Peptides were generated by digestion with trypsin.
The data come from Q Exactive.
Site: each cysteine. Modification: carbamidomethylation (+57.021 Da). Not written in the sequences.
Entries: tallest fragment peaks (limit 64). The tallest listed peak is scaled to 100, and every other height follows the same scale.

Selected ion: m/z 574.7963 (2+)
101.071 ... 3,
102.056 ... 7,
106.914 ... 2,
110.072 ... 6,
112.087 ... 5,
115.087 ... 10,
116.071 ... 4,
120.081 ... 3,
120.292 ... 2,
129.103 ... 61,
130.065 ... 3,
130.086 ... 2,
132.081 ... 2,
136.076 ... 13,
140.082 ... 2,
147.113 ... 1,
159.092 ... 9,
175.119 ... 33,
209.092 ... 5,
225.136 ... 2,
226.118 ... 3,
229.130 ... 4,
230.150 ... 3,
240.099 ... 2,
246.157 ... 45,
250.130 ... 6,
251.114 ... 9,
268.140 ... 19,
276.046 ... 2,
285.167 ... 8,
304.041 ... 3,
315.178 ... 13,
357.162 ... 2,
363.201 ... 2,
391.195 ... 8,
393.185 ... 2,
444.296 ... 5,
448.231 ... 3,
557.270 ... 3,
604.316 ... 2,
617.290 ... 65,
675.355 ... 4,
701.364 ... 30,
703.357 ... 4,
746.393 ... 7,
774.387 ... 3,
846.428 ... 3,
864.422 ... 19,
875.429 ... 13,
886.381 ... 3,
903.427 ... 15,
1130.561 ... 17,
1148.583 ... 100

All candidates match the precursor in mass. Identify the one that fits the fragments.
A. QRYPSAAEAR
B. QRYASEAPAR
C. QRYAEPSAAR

Option A. Matching the b and y ions to the spectrum gives 10 for A, 7 for B and 7 for C.

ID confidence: almost certain
Fragment matches:
ion	m/z
a1	101.071
imm(E)	102.056
imm(R-17)	112.087
imm(Y)	136.076
y1	175.119
y2-17	229.130
y2	246.157
y5-18^2	250.130
b2-17	268.140
b2	285.167
b3	448.231
y6	604.316
a6	675.355
y7	701.364
b6	703.357
a7	746.393
b7	774.387
y8	864.422
b8	903.427
p	1148.583